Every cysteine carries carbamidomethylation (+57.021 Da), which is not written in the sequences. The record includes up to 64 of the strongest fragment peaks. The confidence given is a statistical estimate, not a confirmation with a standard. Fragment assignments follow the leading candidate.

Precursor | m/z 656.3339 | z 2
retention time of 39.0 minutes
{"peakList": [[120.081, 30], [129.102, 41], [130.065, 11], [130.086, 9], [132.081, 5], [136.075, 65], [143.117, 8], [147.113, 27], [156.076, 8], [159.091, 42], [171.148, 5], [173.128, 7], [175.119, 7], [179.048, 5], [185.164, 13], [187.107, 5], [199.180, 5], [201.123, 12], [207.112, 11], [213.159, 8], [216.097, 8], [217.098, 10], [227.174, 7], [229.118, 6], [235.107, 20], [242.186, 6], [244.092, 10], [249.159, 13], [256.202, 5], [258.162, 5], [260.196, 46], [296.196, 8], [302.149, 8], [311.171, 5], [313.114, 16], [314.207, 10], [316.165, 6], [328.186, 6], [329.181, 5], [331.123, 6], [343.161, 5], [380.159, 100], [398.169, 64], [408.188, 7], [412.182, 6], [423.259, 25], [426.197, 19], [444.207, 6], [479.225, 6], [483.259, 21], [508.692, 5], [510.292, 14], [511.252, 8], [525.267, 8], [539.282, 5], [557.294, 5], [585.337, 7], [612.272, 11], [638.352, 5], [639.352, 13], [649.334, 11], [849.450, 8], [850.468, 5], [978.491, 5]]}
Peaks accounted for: 129.102: y_1-H2O, 120.081: Imm-F, 147.113: y_1, 235.107: b_2, 207.112: a_2, 649.334: y_6, 217.098: b_2-H2O, 130.086: y_1-NH3, 849.450: y_8, 408.188: y_3, 585.337: y_6-CH4SO, 316.165: b_3-H2O, 479.225: y_4, 978.491: y_9, 539.282: y_10 2+
Rank 1: FSVESLGLANM(+15.99)K [0.99]
Modifications: oxidation on M11
Calculated monoisotopic mass: 1310.6540 Da
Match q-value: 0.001
Neutral mass: 1310.653 Da
Order not shown by the fragments: F1-S2, S5-L6, G7-L8, N10-M11

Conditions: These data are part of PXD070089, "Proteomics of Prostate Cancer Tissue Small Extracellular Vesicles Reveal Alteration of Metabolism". The specimen is from Mus musculus. Enzyme: trypsin. The spectra come from Q Exactive HF, and fragmentation was by HCD.